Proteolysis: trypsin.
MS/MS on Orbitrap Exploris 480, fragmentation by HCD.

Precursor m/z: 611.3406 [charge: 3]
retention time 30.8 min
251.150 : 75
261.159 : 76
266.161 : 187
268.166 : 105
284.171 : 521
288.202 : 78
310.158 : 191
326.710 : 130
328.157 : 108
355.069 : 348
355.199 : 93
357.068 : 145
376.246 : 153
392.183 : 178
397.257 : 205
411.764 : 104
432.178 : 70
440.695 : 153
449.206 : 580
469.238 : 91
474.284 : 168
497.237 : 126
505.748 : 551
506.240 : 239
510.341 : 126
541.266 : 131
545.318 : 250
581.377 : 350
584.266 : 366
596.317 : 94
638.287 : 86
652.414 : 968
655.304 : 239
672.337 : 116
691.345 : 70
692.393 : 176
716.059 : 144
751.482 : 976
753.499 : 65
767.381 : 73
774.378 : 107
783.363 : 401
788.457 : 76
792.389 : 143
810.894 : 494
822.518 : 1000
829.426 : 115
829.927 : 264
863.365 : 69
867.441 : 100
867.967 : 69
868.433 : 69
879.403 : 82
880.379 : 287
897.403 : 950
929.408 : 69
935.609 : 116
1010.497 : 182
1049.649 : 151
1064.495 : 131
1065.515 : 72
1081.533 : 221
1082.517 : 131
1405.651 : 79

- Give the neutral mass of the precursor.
  1831.000 Da, from (m/z − 1.00728) × 3.

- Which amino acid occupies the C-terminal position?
  Lysine, symbol K.

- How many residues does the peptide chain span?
  18 residues.

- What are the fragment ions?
  y8 822.518 | y7 751.482 | y6 652.414 | b9 897.403 | y2 284.171 | b8 783.363 | b6 584.266 | y5 581.377 | b9-NH3 880.379 | b7 655.304 | b11 1081.533 | y3 397.257 | y2-H2O 266.161 | b10 1010.497 | y7^2 376.246 | y10 1049.649 | b11-NH3 1064.495 | y6^2 326.710 | y4 510.341 | y9 935.609 | b3 268.166 | y8^2 411.764 | b4 355.199 | b5 469.238 | b9-H2O 879.403 | LH internal 251.150 | y17^2 867.967

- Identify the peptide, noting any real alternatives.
  PGLSNDAQNLAVAALLHK (secure)

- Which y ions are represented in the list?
  y2, y3, y4, y5, y6, y7, y8, y9, y10 and y17.

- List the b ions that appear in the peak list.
  b3, b4, b5, b6, b7, b8, b9, b10 and b11.

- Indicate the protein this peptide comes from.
  Inner membrane protein YqiK (BHS09_17580, A0AAE6G0B5), residues 675 to 692 (not unique: other genes encoding it, 1).